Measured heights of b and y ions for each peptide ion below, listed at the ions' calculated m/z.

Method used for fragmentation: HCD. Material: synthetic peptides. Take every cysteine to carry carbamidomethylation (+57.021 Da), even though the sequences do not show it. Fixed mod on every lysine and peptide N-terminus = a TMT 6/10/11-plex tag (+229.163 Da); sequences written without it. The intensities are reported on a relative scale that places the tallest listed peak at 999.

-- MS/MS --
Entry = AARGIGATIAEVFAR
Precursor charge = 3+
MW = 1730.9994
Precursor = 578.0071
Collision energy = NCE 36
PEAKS
peak 175.12 370 (y1); peak 246.16 50 (y2); peak 264.68 110 (b3^2); peak 293.19 50 (b4^2)
peak 301.21 30 (b1); peak 349.73 10 (b5^2); peak 372.24 30 (b2); peak 378.24 30 (b6^2)
peak 393.22 80 (y3); peak 413.76 40 (b7^2); peak 464.28 170 (b8^2); peak 492.29 270 (y4)
peak 520.82 190 (b9^2); peak 556.34 320 (b10^2); peak 620.86 999 (b11^2); peak 670.40 380 (b12^2)
peak 692.37 430 (y6); peak 716.41 30 (y14^2); peak 743.93 90 (b13^2); peak 779.45 60 (b14^2)
peak 805.46 110 (y7); peak 826.51 10 (b7); peak 906.50 80 (y8); peak 927.56 30 (b8)
peak 977.54 30 (y9); peak 1034.56 60 (y10); peak 1147.65 10 (y11); peak 1204.67 40 (y12)
peak 1240.72 30 (b11)

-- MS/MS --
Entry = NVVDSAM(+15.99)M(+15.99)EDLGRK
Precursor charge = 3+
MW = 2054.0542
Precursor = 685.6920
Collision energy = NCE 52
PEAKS
peak 266.69 10 (y2^2); peak 295.20 40 (y3^2); peak 344.21 999 (b1); peak 351.74 400 (y4^2)
peak 376.28 420 (y1); peak 409.26 30 (y5^2); peak 443.28 529 (b2); peak 473.78 20 (y6^2)
peak 542.35 150 (b3); peak 589.40 10 (y3); peak 657.38 320 (b4); peak 702.48 90 (y4)
peak 744.41 120 (b5); peak 815.45 50 (b6); peak 817.51 10 (y5); peak 946.55 10 (y6)

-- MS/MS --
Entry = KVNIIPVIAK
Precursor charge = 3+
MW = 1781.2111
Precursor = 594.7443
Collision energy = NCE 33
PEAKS
peak 294.22 10 (b1^2); peak 343.75 10 (b2^2); peak 376.28 60 (y1); peak 378.76 100 (y5^2)
peak 400.77 120 (b3^2); peak 435.30 10 (y6^2); peak 447.31 120 (y2); peak 457.32 490 (b4^2)
peak 513.86 999 (b5^2); peak 560.40 150 (y3); peak 562.38 30 (b6^2); peak 611.92 80 (b7^2)
peak 659.47 40 (y4); peak 668.46 20 (b8^2); peak 756.52 500 (y5); peak 800.54 10 (b3)
peak 869.60 30 (y6); peak 913.62 30 (b4); peak 1026.71 60 (b5)

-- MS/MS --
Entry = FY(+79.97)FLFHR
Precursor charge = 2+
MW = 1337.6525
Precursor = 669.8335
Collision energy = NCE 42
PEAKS
peak 175.12 999 (y1); peak 312.18 240 (y2); peak 377.24 160 (b1); peak 459.25 120 (y3)
peak 572.33 90 (y4); peak 620.27 260 (b2); peak 719.40 50 (y5); peak 767.34 430 (b3)
peak 880.42 330 (b4); peak 962.43 50 (y6); peak 1027.49 140 (b5)

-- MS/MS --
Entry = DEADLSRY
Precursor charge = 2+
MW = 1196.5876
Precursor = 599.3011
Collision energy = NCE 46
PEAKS
peak 182.08 30 (y1); peak 338.18 30 (y2); peak 345.20 190 (b1); peak 425.21 30 (y3)
peak 474.24 250 (b2); peak 508.76 10 (b7^2); peak 538.30 220 (y4); peak 545.28 150 (b3)
peak 653.33 10 (y5); peak 660.30 999 (b4); peak 724.36 40 (y6); peak 773.39 70 (b5)
peak 853.41 80 (y7); peak 860.42 50 (b6)

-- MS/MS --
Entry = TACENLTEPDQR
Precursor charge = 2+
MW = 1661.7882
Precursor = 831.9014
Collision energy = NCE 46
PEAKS
peak 175.12 310 (y1); peak 303.18 999 (y2); peak 331.22 210 (b1); peak 402.26 160 (b2)
peak 515.26 140 (y4); peak 562.29 140 (b3); peak 644.30 10 (y5); peak 691.33 160 (b4)
peak 745.35 10 (y6); peak 805.37 220 (b5); peak 858.43 10 (y7); peak 918.46 40 (b6)
peak 972.47 10 (y8); peak 1019.50 10 (b7)

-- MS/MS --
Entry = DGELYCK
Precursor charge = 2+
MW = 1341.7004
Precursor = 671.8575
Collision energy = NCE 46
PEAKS
peak 345.20 480 (b1); peak 376.28 250 (y1); peak 402.22 200 (b2); peak 531.26 999 (b3)
peak 536.31 260 (y2); peak 644.35 350 (b4); peak 699.37 140 (y3); peak 807.41 80 (b5)
peak 812.45 60 (y4); peak 967.44 30 (b6); peak 998.52 70 (y6)

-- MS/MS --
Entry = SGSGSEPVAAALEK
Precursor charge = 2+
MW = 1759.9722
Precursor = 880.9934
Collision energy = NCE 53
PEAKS
peak 317.20 879 (b1); peak 374.22 599 (b2); peak 376.28 539 (y1); peak 461.26 749 (b3)
peak 505.32 210 (y2); peak 518.28 859 (b4); peak 605.31 759 (b5); peak 618.40 80 (y3)
peak 622.36 30 (y10^2); peak 734.35 999 (b6); peak 831.40 310 (b7); peak 930.47 120 (b8)
peak 1001.51 70 (b9)

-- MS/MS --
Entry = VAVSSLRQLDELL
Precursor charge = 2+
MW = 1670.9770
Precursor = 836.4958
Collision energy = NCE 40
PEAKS
peak 132.10 20 (y1); peak 245.19 40 (y2); peak 329.24 480 (b1); peak 400.28 410 (b2)
peak 471.80 190 (b7^2); peak 499.34 290 (b3); peak 535.83 70 (b8^2); peak 586.38 230 (b4)
peak 592.37 40 (b9^2); peak 649.89 999 (b10^2); peak 673.41 260 (b5); peak 714.41 260 (b11^2)
peak 770.95 80 (b12^2); peak 786.49 220 (b6); peak 886.50 50 (y7); peak 942.59 50 (b7)
peak 999.58 40 (y8); peak 1070.65 40 (b8); peak 1086.62 50 (y9); peak 1173.65 130 (y10)
peak 1272.72 150 (y11); peak 1298.76 30 (b10); peak 1343.75 330 (y12)

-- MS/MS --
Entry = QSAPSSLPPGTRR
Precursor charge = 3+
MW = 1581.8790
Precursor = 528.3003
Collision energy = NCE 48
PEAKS
peak 175.12 509 (y1); peak 245.15 10 (y4^2); peak 293.67 330 (y5^2); peak 331.22 20 (y2)
peak 342.20 160 (y6^2); peak 358.23 340 (b1); peak 445.26 609 (b2); peak 516.30 999 (b3)
peak 534.30 20 (y10^2); peak 586.34 200 (y5); peak 613.35 50 (b4); peak 683.39 140 (y6)
peak 700.38 220 (b5); peak 787.41 180 (b6); peak 883.51 10 (y8); peak 900.50 20 (b7)

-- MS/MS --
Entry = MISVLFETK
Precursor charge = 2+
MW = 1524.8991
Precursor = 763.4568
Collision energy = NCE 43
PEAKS
peak 361.21 999 (b1); peak 376.28 350 (y1); peak 474.29 430 (b2); peak 477.32 400 (y2)
peak 561.33 729 (b3); peak 606.37 200 (y3); peak 660.40 380 (b4); peak 753.43 220 (y4)
peak 773.48 290 (b5); peak 866.52 150 (y5); peak 920.55 80 (b6); peak 965.59 50 (y6)
peak 1049.59 60 (b7); peak 1052.62 80 (y7); peak 1150.64 10 (b8); peak 1165.70 30 (y8)